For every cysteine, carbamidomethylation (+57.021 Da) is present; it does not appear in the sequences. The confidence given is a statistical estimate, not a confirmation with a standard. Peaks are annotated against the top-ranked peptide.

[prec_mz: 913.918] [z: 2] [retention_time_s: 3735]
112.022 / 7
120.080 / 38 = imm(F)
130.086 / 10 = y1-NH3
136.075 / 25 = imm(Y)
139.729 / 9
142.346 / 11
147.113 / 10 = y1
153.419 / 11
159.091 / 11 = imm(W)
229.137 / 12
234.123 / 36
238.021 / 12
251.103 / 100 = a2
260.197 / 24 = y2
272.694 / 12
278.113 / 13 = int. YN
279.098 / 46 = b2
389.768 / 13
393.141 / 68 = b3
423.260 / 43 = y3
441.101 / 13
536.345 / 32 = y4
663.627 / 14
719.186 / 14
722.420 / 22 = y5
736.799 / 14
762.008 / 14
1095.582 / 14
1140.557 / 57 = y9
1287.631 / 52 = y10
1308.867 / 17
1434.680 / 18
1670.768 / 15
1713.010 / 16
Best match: DYNFFN(deam)STDWLYLK (strong, 95%)
Theoretical neutral mass: 1825.8199 Da | Bond coverage: 9 of 13 | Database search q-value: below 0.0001

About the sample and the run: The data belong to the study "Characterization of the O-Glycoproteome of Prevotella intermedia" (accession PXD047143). Origin (species): Prevotella intermedia ATCC 25611 = DSM 20706. Experimental condition: strain: ATCC 25611. Proteins were proteolysed with trypsin. The instrument in this experiment was Orbitrap Fusion Lumos.